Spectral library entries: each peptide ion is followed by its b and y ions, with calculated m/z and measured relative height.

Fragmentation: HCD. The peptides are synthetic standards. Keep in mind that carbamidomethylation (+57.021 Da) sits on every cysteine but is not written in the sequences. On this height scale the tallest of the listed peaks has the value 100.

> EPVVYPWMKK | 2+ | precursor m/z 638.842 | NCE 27
147.1128 9 [y1]
227.1026 3 [b2]
275.2078 8 [y2]
326.1711 3 [b3]
345.1938 2 [y5++]
406.2483 7 [y3]
425.2395 4 [b4]
426.7255 6 [y6++]
476.2597 7 [y7++]
525.7939 9 [y8++]
574.3203 14 [y9++]
588.3028 2 [b5]
592.3276 6 [y4]
689.3803 100 [y5]
852.4437 76 [y6]
951.5121 30 [y7]
1050.5804 13 [y8]

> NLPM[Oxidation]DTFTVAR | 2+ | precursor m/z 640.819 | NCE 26
228.1343 5 [b2]
527.2553 100 [y9++]
583.7974 3 [y10++]
694.3882 2 [y6]
809.4152 3 [y7]
956.4506 2 [y8]
1053.5034 21 [y9]

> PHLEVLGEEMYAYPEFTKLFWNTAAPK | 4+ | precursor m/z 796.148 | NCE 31
147.1128 4 [y1]
235.1190 6 [b2]
244.1656 39 [y2]
315.2027 9 [y3]
348.2030 3 [b3]
386.2398 3 [y4]
438.2347 5 [b8++]
477.2456 9 [b4]
487.2875 3 [y5]
502.7560 18 [b9++]
550.6277 16 [y14+++]
568.2762 9 [b10++]
576.3140 22 [b5]
588.3322 1 [y10++]
601.3304 7 [y6]
604.9822 6 [y15+++]
638.8561 1 [y11++]
649.8079 8 [b11++]
685.3265 3 [b12++]
689.3981 25 [b6]
712.3903 6 [y12++]
746.4196 12 [b7]
776.9116 7 [y13++]
787.4097 13 [y7]
825.4379 100 [y14++]
875.4622 21 [b8]
906.9696 34 [y15++]
934.4781 14 [y8]
942.4882 33 [y16++]
1004.5048 48 [b9]
1024.0198 25 [y17++]
1047.5621 13 [y9]
1089.5400 8 [y18++]
1135.5452 31 [b10]
1175.6571 6 [y10]
1276.7048 5 [y11]
1298.6085 4 [b11]
1369.6456 10 [b12]
1423.7732 1 [y12]
1649.8687 2 [y14]

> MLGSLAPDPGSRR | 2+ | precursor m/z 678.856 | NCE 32
175.1190 17 [y1]
245.1318 6 [b2]
302.1533 3 [b3]
389.1853 6 [b4]
392.7067 3 [y7++]
428.2252 3 [y8++]
502.2694 5 [b5]
528.2833 2 [y10++]
556.7940 3 [y11++]
572.3263 100 [y5]
613.3360 2 [y12++]
784.4060 6 [y7]
785.3862 14 [b8]
855.4431 3 [y8]
1112.5807 2 [y11]
1182.5936 1 [b12]

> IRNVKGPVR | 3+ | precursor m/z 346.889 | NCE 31
175.1190 14 [y1]
186.1237 18 [y3++]
214.6344 5 [y4++]
270.1924 7 [b2]
274.1874 15 [y2]
334.7137 8 [b6++]
371.2401 26 [y3]
384.2354 43 [b3]
385.2376 5 [y7++]
428.2616 100 [y4]
463.2881 5 [y8++]
483.3038 22 [b4]
556.3566 12 [y5]
611.3987 8 [b5]